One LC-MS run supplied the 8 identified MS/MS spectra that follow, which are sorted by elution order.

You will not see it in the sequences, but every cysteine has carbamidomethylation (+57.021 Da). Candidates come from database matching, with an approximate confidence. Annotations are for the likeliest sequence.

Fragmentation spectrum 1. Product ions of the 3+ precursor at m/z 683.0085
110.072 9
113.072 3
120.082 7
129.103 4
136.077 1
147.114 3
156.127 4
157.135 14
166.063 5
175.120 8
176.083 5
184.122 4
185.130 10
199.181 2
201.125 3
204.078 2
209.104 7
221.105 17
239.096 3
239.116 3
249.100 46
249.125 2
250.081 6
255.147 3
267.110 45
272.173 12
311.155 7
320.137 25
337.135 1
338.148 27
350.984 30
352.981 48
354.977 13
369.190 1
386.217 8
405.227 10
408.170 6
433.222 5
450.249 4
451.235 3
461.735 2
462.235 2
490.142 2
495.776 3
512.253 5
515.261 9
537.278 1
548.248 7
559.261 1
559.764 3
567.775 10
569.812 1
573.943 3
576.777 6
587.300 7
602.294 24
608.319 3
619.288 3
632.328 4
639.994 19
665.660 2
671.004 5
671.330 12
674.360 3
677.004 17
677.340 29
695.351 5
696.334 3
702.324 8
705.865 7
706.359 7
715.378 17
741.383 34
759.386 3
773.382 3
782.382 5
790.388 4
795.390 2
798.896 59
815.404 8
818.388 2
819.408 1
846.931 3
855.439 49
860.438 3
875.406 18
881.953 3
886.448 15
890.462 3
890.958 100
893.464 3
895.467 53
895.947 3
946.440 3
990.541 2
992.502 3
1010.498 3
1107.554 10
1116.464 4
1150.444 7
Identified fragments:
* 175.120 = y1 +R
* 450.249 = y3 +FQ
* 537.278 = y4 +S
* 608.319 = y5 +A
* 695.351 = y6 +S
* 782.382 = y7 +S
* 895.467 = y8 +L
* 1010.498 = y9 +D
* 1107.554 = y10 +P
* 632.328 = y11++ +R
* 705.865 = y12++ +F
* 741.383 = y13++ +A
* 798.896 = y14++ +D
* 855.439 = y15++ +I
* 890.958 = y16++ +A
* 639.994 = y17+++ +H
* 267.110 = b2 +EH
* 338.148 = b3 +A
* 451.235 = b4 +I
* 576.777 = b10++
* 846.931 = y15-NH3++
* 881.953 = y16-H2O++
* 249.100 = b2-H2O
* 320.137 = b3-H2O
* 433.222 = b4-H2O
* 548.248 = b5-H2O
* 619.288 = b6-H2O
* 461.735 = b8-H2O++
* 567.775 = b10-H2O++
* 790.388 = b15-H2O++
* 239.116 = a2
* 677.004 = parent-H2O+++
* 677.340 = parent-NH3+++
* 157.135 = internal-AI-CO
* 185.130 = internal-AI
* 201.125 = internal-LS
* 209.104 = internal-HA
* 369.190 = internal-RPD
* 110.072 = imm. H
* 120.082 = imm. F
* 462.235 = b8-H2O++ isotope
Call: EHAIDAFRPDLSSASFQR
Estimated confidence: 99%

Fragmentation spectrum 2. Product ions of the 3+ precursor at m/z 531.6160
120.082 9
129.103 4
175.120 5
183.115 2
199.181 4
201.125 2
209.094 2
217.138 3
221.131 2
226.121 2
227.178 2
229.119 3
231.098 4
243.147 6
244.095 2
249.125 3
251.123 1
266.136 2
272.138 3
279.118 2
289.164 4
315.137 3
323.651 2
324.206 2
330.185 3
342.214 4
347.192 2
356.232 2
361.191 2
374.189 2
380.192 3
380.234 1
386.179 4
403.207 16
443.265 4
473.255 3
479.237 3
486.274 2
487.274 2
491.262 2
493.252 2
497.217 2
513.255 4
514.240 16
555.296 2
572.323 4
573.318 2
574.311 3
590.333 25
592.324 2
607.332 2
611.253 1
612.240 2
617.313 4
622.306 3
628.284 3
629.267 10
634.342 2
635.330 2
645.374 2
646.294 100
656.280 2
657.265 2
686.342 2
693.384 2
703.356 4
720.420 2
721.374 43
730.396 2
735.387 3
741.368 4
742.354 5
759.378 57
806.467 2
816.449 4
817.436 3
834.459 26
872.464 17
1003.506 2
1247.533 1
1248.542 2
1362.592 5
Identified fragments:
* 175.120 = y1 +R
* 289.164 = y2 +N
* 403.207 = y3 +N
* 266.136 = y4++ +Q
* 646.294 = y5 +D
* 323.651 = y5++
* 759.378 = y6 +L
* 380.192 = y6++
* 872.464 = y7 +L
* 1003.506 = y8 +M
* 243.147 = b2 +NK
* 342.214 = b3 +V
* 443.265 = b4 +T
* 590.333 = b5 +F
* 721.374 = b6 +M
* 361.191 = b6++
* 834.459 = b7 +L
* 272.138 = y2-NH3
* 386.179 = y3-NH3
* 513.255 = y4-H2O
* 514.240 = y4-NH3
* 628.284 = y5-H2O
* 629.267 = y5-NH3
* 315.137 = y5-NH3++
* 741.368 = y6-H2O
* 742.354 = y6-NH3
* 493.252 = y8-H2O++
* 617.313 = y10-H2O++
* 226.121 = b2-NH3
* 324.206 = b3-H2O
* 572.323 = b5-H2O
* 816.449 = b7-H2O
* 817.436 = b7-NH3
* 693.384 = a6
* 806.467 = a7
* 183.115 = internal-VT-H2O
* 199.181 = internal-LL-CO
* 201.125 = internal-VT
* 221.131 = internal-TF-CO
* 227.178 = internal-LL
* 229.119 = internal-LD
* 244.095 = internal-DQ
* 249.125 = internal-TF
* 251.123 = internal-FM-CO
* 279.118 = internal-FM
* 479.237 = internal-VTFM
* 120.082 = imm. F
Call: NKVTFMLLDQNNR
Estimated confidence: 99%

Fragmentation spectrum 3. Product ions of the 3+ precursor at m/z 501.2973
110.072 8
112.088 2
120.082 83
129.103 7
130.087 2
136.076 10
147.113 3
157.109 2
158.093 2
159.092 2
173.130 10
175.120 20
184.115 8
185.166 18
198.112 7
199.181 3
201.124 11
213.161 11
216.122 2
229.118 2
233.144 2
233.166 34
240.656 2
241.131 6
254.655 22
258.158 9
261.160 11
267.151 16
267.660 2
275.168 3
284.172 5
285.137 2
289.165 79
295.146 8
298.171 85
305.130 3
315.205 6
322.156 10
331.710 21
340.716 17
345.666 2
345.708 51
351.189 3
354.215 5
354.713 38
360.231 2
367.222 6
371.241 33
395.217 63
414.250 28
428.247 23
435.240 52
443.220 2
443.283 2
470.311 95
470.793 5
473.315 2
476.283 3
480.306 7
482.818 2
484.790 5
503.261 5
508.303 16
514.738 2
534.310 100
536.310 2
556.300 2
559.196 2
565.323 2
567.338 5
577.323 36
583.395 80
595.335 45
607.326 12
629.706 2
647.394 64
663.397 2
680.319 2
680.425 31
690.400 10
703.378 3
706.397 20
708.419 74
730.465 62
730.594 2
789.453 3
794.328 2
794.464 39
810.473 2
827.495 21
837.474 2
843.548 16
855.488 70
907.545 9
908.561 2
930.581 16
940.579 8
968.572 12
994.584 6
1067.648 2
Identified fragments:
* 175.120 = y1 +R
* 322.156 = y2 +M(ox)
* 435.240 = y3 +I
* 534.310 = y4 +V
* 267.660 = y4++
* 647.394 = y5 +I
* 794.464 = y6 +F
* 907.545 = y7 +L
* 994.584 = y8 +S
* 258.158 = b2 +RT
* 395.217 = b3 +H
* 198.112 = b3++
* 508.303 = b4 +L
* 254.655 = b4++
* 595.335 = b5 +S
* 298.171 = b5++
* 708.419 = b6 +L
* 354.713 = b6++
* 855.488 = b7 +F
* 428.247 = b7++
* 968.572 = b8 +I
* 484.790 = b8++
* 1067.648 = b9 +V
* 157.109 = y1-H2O
* 158.093 = y1-NH3
* 305.130 = y2-NH3
* 371.241 = y3-CH4SO
* 470.311 = y4-CH4SO
* 583.395 = y5-CH4SO
* 730.465 = y6-CH4SO
* 843.548 = y7-CH4SO
* 930.581 = y8-CH4SO
* 241.131 = b2-NH3
* 577.323 = b5-H2O
* 289.165 = b5-H2O++
* 345.708 = b6-H2O++
* 837.474 = b7-H2O
* 367.222 = a3
* 480.306 = a4
* 567.338 = a5
* 680.425 = a6
* 827.495 = a7
* 940.579 = a8
* 173.130 = internal-LS-CO
* 185.166 = internal-IV-CO
* 201.124 = internal-LS
* 213.161 = internal-IV
* 233.166 = internal-LF-CO
* 261.160 = internal-LF
* 360.231 = internal-FIV
* 473.315 = internal-LFIV
* 110.072 = imm. H
* 112.088 = imm. R-NH3
* 120.082 = imm. F
Call: RTHLSLFIVIM(ox)R
Estimated confidence: 99%

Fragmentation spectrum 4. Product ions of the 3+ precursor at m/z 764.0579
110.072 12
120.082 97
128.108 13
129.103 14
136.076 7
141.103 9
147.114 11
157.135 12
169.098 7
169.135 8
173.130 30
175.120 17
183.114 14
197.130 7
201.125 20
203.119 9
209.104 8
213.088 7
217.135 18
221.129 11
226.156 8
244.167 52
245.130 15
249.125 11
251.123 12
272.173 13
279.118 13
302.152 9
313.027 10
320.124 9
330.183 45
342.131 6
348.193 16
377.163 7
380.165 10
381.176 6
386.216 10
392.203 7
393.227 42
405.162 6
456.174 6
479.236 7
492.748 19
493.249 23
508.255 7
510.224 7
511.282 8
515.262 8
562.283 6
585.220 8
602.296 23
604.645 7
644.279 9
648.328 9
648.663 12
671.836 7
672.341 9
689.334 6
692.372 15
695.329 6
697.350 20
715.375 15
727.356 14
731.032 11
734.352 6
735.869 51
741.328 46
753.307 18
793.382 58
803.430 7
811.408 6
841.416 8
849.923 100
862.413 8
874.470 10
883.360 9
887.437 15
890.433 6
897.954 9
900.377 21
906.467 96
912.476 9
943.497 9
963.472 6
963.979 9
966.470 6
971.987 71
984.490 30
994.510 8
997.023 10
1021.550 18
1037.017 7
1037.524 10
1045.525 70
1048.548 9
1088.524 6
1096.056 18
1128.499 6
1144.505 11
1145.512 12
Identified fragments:
* 175.120 = y1 +R
* 393.227 = y3 +AF
* 508.255 = y4 +D
* 692.372 = y6 +AI
* 671.836 = y11++
* 735.869 = y12++ +Q
* 793.382 = y13++ +D
* 849.923 = y14++ +L
* 906.467 = y15++ +L
* 971.987 = y16++ +M
* 648.328 = y16+++
* 1045.525 = y17++ +F
* 697.350 = y17+++
* 1096.056 = y18++ +T
* 731.032 = y18+++
* 201.125 = b2 +VT
* 348.193 = b3 +F
* 479.236 = b4 +M
* 727.356 = y12-NH3++
* 841.416 = y14-NH3++
* 897.954 = y15-NH3++
* 963.472 = y16-NH3++
* 1037.017 = y17-NH3++
* 183.114 = b2-H2O
* 330.183 = b3-H2O
* 173.130 = a2
* 209.104 = internal-HA
* 221.129 = internal-TF-CO
* 249.125 = internal-TF
* 251.123 = internal-FM-CO
* 279.118 = internal-FM
* 380.165 = internal-TFM
* 392.203 = internal-FML
* 493.249 = internal-TFML
* 110.072 = imm. H
* 120.082 = imm. F
* 648.663 = y16+++ isotope
* 672.341 = y11++ isotope
* 963.979 = y16-NH3++ isotope
* 1037.524 = y17-NH3++ isotope
Call: VTFMLLDQNNREHAIDAFR
Estimated confidence: 99%

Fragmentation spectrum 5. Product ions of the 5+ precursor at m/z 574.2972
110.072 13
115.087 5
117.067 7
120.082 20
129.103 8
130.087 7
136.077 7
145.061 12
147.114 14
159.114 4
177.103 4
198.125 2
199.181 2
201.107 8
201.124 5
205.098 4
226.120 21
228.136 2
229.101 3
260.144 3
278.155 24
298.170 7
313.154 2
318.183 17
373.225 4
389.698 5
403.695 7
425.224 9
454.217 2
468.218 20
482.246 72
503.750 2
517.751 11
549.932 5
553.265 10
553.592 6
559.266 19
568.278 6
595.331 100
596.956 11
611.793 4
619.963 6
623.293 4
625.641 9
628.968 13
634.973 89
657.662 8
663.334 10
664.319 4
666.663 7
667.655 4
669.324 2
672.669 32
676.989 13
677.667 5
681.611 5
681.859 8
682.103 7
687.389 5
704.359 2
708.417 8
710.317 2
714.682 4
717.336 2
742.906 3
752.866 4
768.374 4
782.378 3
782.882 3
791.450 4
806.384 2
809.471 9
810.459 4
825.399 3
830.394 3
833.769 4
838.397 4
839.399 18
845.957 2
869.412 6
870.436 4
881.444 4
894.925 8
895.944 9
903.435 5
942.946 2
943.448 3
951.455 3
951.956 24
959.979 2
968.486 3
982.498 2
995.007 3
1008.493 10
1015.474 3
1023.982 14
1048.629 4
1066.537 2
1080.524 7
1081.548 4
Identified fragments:
* 147.114 = y1 +K
* 278.155 = y2 +M
* 425.224 = y3 +F
* 482.246 = y4 +G
* 595.331 = y5 +L
* 298.170 = y5++
* 708.417 = y6 +L
* 1048.629 = y9 +LNL
* 687.389 = y12++ +TSH
* 145.061 = b2 +GS
* 1023.982 = b19++
* 1080.524 = b20++ +L
* 129.103 = y1-H2O
* 130.087 = y1-NH3
* 260.144 = y2-H2O
* 742.906 = y13-NH3++
* 1015.474 = b19-NH3++
* 117.067 = a2
* 313.154 = internal-SPQ
* 318.183 = internal-LGF
* 669.324 = internal-PQSVQE
* 110.072 = imm. H
* 120.082 = imm. F
Call: GSPQSVQEHEVTSQTSHLNLLLGFMK
Estimated confidence: 90%

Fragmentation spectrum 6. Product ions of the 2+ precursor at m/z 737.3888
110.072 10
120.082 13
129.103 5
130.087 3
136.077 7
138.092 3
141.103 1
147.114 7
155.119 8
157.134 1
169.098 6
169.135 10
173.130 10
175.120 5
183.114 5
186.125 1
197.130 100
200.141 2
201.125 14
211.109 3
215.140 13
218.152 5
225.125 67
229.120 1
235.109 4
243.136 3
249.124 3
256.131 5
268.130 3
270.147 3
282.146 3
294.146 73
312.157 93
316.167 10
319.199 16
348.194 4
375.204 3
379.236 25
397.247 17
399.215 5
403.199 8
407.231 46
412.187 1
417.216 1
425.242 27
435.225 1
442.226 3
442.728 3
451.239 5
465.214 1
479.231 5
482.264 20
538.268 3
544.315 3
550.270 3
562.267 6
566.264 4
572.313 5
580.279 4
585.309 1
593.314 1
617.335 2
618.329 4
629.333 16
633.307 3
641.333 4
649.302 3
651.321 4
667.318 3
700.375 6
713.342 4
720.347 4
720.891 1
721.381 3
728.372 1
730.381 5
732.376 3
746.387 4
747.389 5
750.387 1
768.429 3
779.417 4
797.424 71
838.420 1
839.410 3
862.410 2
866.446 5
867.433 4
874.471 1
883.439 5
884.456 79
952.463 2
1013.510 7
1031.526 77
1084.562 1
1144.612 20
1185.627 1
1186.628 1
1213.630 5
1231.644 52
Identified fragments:
* 147.114 = y1 +K
* 218.152 = y2 +A
* 319.199 = y3 +T
* 482.264 = y4 +Y
* 629.333 = y5 +F
* 700.375 = y6 +A
* 797.424 = y7 +P
* 399.215 = y7++
* 884.456 = y8 +S
* 442.728 = y8++
* 1031.526 = y9 +F
* 1144.612 = y10 +L
* 1231.644 = y11 +S
* 243.136 = b2 +(ac)-TV
* 129.103 = y1-H2O
* 130.087 = y1-NH3
* 200.141 = y2-H2O
* 201.125 = y2-NH3
* 779.417 = y7-H2O
* 866.446 = y8-H2O
* 867.433 = y8-NH3
* 1013.510 = y9-H2O
* 1213.630 = y11-H2O
* 225.125 = b2-H2O
* 312.157 = b3-H2O
* 425.242 = b4-H2O
* 572.313 = b5-H2O
* 215.140 = a2
* 141.103 = internal-PA-CO
* 169.098 = internal-PA
* 235.109 = internal-FS
* 256.131 = internal-SPA
* 316.167 = internal-PAF
* 348.194 = internal-SLF
* 403.199 = internal-FSPA
* 412.187 = internal-FYT
* 435.225 = internal-SLFS
* 479.231 = internal-PAFY
* 580.279 = internal-PAFYT
* 651.321 = internal-PAFYTA
* 120.082 = imm. F
* 136.077 = imm. Y
Call: (ac)-TVSLFSPAFYTAK
Estimated confidence: 99%

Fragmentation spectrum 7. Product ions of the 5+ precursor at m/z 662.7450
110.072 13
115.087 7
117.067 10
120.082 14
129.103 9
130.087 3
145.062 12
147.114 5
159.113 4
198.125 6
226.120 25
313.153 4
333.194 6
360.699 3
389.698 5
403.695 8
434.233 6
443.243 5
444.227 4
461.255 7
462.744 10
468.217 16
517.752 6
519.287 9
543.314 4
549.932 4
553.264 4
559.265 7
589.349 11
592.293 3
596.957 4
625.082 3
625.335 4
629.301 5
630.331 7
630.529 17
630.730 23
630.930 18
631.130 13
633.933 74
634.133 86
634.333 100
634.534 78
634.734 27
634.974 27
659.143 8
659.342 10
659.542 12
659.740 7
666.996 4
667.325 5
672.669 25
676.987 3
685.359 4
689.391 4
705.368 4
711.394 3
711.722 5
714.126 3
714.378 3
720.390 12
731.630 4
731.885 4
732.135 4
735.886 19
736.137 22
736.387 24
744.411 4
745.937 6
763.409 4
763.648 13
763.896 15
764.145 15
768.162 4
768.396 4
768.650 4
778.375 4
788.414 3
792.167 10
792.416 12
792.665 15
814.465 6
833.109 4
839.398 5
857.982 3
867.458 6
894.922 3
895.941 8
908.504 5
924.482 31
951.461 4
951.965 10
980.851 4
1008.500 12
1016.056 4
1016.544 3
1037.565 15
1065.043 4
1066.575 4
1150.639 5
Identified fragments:
* 147.114 = y1 +K
* 333.194 = y2 +W
* 461.255 = y3 +Q
* 589.349 = y4 +K
* 720.390 = y5 +M
* 360.699 = y5++
* 867.458 = y6 +F
* 434.233 = y6++
* 924.482 = y7 +G
* 462.744 = y7++
* 1037.565 = y8 +L
* 519.287 = y8++
* 689.391 = y11++ +NLL
* 745.937 = y12++ +L
* 814.465 = y13++ +H
* 543.314 = y13+++
* 857.982 = y14++ +S
* 908.504 = y15++ +T
* 1016.056 = y17++ +SQ
* 1066.575 = y18++ +T
* 744.411 = y19+++ +V
* 833.109 = y21+++ +HE
* 980.851 = y25+++
* 633.933 = y27^5 +PQ
* 145.062 = b2 +GS
* 129.103 = y1-H2O
* 130.087 = y1-NH3
* 443.243 = y3-H2O
* 444.227 = y3-NH3
* 117.067 = a2
* 659.143 = parent-H2O^5
* 659.342 = parent-NH3^5
* 313.153 = internal-SPQ
* 110.072 = imm. H
* 120.082 = imm. F
* 634.133 = y27^5 isotope
* 634.333 = y27^5 2nd isotope
* 634.534 = y27^5 3rd isotope
* 659.542 = parent-NH3^5 isotope
* 659.740 = parent-NH3^5 2nd isotope
Call: GSPQSVQEHEVTSQTSHLNLLLGFMKQWK
Estimated confidence: 99%

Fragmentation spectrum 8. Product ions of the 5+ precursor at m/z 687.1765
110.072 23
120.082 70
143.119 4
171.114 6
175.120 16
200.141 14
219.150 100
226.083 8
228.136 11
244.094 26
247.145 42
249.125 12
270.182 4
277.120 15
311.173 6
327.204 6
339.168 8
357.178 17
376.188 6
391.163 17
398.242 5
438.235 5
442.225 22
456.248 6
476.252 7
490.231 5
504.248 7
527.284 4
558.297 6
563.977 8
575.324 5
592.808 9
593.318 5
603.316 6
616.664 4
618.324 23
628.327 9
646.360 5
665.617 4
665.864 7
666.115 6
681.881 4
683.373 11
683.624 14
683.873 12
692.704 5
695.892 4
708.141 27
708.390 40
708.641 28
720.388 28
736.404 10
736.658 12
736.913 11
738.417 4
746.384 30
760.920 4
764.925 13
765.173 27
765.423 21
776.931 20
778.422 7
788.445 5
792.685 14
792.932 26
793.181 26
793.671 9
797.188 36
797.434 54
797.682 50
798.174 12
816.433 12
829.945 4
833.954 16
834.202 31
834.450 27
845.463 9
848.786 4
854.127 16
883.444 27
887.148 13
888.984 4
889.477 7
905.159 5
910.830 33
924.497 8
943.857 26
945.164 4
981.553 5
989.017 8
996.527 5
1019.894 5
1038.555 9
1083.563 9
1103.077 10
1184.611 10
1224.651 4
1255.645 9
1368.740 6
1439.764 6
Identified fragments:
* 175.120 = y1 +R
* 618.324 = y5
* 746.384 = y6 +Q
* 883.444 = y7 +H
* 442.225 = y7++
* 996.527 = y8 +I
* 1083.563 = y9 +S
* 1184.611 = y10 +T
* 592.808 = y10++
* 1255.645 = y11 +A
* 628.327 = y11++
* 1368.740 = y12 +L
* 1439.764 = y13 +A
* 720.388 = y13++
* 776.931 = y14++ +L
* 845.463 = y15++ +H
* 563.977 = y15+++
* 888.984 = y16++ +S
* 924.497 = y17++ +A
* 616.664 = y17+++
* 989.017 = y18++ +E
* 1038.555 = y19++ +V
* 692.704 = y19+++
* 1103.077 = y20++ +E
* 778.422 = y21+++ +K
* 816.433 = y22+++ +N
* 854.127 = y23+++ +L
* 887.148 = y24+++ +V
* 910.830 = y25+++ +A
* 943.857 = y26+++ +V
* 981.553 = y27+++ +I
* 247.145 = b2 +VF
* 376.188 = b3 +E
* 490.231 = b4 +N
* 603.316 = b5 +I
* 219.150 = a2
* 575.324 = a5
* 143.119 = internal-VA-CO
* 171.114 = internal-VA
* 200.141 = internal-NI-CO
* 226.083 = internal-EN-H2O
* 228.136 = internal-NI
* 244.094 = internal-EN
* 249.125 = internal-FE-CO
* 270.182 = internal-VAV
* 277.120 = internal-FE
* 327.204 = internal-NIV
* 339.168 = internal-ENI-H2O
* 357.178 = internal-ENI
* 391.163 = internal-FEN
* 398.242 = internal-NIVA
* 456.248 = internal-ENIV
* 504.248 = internal-FENI
* 110.072 = imm. H
* 120.082 = imm. F
Call: VFENIVAVLNKEVEASHLALATSIHQSQLDR
Estimated confidence: 99%

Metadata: Species sampled: Homo sapiens. Digestion was done with trypsin. Frag. method: HCD.